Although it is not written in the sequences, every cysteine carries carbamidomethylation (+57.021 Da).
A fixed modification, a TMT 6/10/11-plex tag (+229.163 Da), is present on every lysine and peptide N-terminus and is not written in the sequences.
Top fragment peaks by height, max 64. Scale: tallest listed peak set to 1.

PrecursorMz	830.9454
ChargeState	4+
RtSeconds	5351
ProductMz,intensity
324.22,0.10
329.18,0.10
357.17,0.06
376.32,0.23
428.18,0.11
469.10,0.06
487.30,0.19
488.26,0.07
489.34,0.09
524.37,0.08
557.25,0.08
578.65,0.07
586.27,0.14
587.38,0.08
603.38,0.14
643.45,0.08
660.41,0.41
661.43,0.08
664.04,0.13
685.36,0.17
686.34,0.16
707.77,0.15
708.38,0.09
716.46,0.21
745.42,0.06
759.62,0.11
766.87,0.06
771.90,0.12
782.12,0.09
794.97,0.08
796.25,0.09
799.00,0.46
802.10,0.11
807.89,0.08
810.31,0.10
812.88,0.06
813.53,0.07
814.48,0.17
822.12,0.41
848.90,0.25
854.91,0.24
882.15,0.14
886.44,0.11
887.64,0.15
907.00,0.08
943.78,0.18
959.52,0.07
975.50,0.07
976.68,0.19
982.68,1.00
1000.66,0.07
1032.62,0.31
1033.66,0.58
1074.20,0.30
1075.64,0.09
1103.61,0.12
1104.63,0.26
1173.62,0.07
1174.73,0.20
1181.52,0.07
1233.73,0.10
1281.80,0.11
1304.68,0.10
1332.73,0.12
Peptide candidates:
  QKPMNVGLSETQNGGM(+15.99)SQEAVGNIK (99%)
Elemental formula: C131[13C]12H241N36[15N]3O46S2 | Calculated mass: 3319.7473 Da | Precursor error: +1.6 ppm | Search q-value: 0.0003 | Protein match: ATP-dependent RNA helicase DDX18 (DDX18, Q9NVP1) | Location: 58-82 | Precursor neutral mass: 3319.752 Da | Stretches of unproven order: Q1-L8, T11-Q12, N13-G15, S17-Q18, E19-A20
Peaks accounted for:
  376.32 y1
  489.34 y2
  603.38 y3
  660.41 y4
  759.62 y5
  959.52 y7
  1174.73 y9
  664.04 b8²⁺
  707.77 b9²⁺
  771.90 b10²⁺
  886.44 b12²⁺
  1000.66 b15²⁺
  1074.20 b16²⁺
  1281.80 b20²⁺
  643.45 y4-NH3
  813.53 y6-NH3
  1304.68 y10-NH3
  943.78 b13²⁺ or b4

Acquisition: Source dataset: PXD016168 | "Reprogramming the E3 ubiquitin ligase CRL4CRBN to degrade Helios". Sample: Homo sapiens. Protease for the digest: trypsin. Setup: Orbitrap Fusion Lumos, CID. Low-resolution MS/MS; allow 0.5 m/z on fragment masses.